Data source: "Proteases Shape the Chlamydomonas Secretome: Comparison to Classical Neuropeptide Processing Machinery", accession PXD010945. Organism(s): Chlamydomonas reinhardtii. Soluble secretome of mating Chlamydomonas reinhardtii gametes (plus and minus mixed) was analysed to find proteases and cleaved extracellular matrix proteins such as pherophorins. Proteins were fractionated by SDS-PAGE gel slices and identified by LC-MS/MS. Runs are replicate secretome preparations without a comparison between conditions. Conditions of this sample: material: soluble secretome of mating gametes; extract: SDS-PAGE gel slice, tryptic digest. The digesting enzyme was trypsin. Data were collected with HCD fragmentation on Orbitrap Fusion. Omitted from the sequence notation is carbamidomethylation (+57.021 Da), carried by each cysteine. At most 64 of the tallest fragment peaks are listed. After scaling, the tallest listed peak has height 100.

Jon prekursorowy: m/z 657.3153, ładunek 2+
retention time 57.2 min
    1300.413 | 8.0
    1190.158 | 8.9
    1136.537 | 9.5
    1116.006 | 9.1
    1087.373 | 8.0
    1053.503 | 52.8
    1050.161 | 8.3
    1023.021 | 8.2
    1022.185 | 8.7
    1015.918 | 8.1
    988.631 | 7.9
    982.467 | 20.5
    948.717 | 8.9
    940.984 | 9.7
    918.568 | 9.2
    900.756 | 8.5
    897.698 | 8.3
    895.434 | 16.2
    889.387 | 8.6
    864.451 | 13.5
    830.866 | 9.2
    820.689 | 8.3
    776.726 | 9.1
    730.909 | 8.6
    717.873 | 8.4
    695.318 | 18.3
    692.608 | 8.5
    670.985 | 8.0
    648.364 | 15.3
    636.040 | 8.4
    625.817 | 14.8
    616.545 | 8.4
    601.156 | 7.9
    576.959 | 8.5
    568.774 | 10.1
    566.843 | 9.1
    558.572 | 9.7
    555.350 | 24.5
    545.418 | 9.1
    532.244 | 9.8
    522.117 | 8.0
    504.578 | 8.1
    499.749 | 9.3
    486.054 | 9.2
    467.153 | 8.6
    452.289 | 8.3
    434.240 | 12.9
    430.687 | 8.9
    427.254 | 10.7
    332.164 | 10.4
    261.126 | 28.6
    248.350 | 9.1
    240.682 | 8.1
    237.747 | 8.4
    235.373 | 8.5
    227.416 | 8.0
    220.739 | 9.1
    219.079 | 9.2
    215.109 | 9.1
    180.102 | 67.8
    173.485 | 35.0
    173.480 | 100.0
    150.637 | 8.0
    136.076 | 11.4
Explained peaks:
* 261.126 = b2
* 332.164 = b3
* 434.240 = y3
* 695.318 = y5
* 895.434 = y7
* 982.467 = y8
* 1053.503 = y9
* 1136.537 = y10-CH4SO
Peptide call: IM(ox)ASTVTCTWK
Conf.: confident, 99%
Mods: oxidation on M2
Chemical formula: C56H92N14O18S2
Mass error: +0.4 ppm
Intensity explained: 19%
Bond coverage: 5 of 10
Precursor neutral mass: 1312.616 Da
Order not shown by the fragments: I1-M2, T5-V6, T7-C8, T9-K11